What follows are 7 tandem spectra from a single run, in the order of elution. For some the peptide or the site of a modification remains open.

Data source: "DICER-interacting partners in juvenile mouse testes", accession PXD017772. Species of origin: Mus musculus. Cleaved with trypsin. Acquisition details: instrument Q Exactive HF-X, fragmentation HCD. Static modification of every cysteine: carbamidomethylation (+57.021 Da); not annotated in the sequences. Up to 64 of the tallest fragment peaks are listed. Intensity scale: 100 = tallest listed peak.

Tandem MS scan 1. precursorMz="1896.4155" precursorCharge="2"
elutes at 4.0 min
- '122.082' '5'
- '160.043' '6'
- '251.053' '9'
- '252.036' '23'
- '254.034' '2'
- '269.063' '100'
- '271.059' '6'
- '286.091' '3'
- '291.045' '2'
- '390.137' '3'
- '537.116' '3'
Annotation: -
Assignment: unknown

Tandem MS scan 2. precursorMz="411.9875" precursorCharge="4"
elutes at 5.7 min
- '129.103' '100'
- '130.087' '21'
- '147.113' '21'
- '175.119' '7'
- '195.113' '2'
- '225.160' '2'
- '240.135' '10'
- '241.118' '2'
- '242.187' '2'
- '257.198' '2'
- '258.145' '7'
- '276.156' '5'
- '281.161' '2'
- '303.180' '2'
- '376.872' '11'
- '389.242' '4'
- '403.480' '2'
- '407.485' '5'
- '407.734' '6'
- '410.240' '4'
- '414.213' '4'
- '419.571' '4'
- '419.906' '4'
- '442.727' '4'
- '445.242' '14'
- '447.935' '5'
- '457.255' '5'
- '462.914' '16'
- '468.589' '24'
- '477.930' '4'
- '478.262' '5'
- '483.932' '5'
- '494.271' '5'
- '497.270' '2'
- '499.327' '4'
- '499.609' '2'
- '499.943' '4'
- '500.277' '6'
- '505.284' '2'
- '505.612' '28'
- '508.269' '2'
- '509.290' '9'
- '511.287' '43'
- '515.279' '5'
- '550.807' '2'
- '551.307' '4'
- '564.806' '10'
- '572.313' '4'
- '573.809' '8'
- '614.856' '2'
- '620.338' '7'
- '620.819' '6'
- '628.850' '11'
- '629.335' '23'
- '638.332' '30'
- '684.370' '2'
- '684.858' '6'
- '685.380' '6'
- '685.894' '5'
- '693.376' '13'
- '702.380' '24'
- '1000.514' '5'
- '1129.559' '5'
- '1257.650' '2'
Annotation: y1 +K (147.113), y2 +E (276.156), y3 +L (389.242), y9^2 (509.290), y10^2 +E (573.809), b2 +KE (258.145), b4 +KI (499.327), b7^2 +ESV (407.734), b11^2 (628.850), b11^3 (419.571), b13^3 +LE (500.277), y1-18 (129.103), y1-17 (130.087), y8-17^2 (457.255), y10-18^2 (564.806), y12-17^2 (685.894), b2-18 (240.135), b2-17 (241.118), b11-17^2 (620.338), parent-18^4 (407.485), b11^3 M+1 (419.906)
Assignment: KEKIESVSLLELEK [35%]

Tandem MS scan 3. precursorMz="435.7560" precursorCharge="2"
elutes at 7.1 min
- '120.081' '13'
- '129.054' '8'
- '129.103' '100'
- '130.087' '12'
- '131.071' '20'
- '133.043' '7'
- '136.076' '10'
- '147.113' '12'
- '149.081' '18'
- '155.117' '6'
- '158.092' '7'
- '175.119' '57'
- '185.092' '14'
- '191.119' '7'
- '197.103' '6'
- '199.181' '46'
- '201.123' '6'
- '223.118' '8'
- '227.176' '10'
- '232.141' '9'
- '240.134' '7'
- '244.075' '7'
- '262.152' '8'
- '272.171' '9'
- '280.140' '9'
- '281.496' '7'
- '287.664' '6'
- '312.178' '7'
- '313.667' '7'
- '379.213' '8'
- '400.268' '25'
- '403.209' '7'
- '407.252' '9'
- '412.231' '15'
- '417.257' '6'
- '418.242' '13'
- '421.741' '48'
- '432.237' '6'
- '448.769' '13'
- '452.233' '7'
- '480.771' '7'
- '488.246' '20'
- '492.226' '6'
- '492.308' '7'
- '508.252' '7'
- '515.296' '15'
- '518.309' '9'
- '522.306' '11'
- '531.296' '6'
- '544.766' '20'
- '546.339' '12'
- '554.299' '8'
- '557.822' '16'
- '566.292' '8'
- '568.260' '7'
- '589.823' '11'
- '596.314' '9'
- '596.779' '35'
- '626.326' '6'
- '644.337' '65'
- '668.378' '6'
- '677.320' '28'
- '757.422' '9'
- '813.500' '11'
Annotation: y1 +R (175.119), y2 +P (272.171), y3 +K (400.268), y4 +D (515.296), y5 +E (644.337), y6 +I (757.422), y6^2 (379.213), b2 +LI (227.176), y1-17 (158.092), y5-18 (626.326), y5-18^2 (313.667), a2 (199.181)
Assignment: LIEDKPR [95%]
Organism: Mus musculus

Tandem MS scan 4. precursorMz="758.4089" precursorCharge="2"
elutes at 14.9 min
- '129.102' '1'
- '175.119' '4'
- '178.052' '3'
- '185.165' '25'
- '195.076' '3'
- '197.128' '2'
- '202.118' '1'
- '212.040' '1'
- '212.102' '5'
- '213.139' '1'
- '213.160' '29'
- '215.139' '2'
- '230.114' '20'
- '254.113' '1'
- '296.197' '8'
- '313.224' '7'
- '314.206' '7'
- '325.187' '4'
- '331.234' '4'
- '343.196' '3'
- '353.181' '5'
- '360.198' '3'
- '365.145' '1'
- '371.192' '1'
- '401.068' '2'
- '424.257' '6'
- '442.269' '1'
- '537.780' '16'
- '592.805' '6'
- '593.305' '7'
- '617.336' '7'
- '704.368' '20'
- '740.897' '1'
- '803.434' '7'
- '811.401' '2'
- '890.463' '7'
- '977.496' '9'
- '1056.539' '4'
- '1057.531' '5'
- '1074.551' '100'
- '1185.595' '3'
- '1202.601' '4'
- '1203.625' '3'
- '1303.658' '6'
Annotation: -
Assignment: no peptide assigned

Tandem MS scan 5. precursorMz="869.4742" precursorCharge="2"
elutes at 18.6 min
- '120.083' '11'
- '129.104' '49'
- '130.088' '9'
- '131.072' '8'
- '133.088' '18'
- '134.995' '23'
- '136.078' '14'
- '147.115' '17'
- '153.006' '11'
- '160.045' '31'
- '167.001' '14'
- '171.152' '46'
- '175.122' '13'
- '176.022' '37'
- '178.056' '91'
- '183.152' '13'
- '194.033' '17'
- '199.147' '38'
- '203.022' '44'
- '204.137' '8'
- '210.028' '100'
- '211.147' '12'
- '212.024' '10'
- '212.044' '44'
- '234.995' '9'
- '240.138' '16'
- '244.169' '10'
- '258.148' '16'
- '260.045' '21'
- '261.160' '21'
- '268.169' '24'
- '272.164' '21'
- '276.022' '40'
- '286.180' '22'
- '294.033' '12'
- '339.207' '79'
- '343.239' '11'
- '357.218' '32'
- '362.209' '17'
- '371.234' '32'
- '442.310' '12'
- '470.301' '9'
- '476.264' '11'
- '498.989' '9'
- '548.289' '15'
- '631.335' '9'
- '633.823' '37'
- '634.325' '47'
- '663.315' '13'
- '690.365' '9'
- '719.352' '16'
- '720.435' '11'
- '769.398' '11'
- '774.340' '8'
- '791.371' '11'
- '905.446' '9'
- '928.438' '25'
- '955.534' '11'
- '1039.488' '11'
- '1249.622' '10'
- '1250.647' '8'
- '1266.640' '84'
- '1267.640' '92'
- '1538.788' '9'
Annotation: -
Assignment: not identified

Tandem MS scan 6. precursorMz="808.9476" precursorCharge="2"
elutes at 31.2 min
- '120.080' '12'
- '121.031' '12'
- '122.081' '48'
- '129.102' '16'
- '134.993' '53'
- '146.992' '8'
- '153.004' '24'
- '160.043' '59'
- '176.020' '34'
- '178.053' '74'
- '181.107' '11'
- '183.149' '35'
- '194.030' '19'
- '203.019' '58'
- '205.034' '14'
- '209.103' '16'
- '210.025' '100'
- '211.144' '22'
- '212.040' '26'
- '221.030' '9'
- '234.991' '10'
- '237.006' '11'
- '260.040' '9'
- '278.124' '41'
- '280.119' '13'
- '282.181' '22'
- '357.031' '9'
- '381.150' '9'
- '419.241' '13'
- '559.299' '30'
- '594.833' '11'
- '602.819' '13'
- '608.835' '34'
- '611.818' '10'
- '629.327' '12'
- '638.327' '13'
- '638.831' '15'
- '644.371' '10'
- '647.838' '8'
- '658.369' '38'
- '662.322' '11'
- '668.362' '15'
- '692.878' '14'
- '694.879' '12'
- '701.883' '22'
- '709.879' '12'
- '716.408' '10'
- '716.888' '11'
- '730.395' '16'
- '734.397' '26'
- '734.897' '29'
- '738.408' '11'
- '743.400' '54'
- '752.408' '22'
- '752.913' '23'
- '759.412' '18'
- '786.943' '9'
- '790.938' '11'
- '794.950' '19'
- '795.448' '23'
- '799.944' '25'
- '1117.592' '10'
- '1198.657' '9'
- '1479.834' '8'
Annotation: -
Assignment: unknown

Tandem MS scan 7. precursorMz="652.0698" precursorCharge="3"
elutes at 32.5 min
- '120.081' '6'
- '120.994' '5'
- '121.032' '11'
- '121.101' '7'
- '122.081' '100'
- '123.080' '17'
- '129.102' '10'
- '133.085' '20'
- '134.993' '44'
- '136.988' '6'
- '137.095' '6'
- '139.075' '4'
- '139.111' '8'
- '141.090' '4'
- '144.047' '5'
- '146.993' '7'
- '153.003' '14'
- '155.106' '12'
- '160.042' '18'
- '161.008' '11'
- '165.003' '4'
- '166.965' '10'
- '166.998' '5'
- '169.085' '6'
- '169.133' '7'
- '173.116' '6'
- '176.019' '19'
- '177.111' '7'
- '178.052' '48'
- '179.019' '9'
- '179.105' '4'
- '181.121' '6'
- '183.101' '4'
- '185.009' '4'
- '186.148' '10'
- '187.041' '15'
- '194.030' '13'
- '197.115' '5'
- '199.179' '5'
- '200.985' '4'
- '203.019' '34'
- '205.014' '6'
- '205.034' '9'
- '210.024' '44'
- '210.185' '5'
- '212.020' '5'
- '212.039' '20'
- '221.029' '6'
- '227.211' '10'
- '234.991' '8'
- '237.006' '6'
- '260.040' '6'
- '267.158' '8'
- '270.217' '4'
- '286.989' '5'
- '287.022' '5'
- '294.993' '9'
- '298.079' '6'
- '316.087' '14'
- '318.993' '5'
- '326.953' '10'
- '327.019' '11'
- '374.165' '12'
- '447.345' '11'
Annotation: -
Assignment: unidentified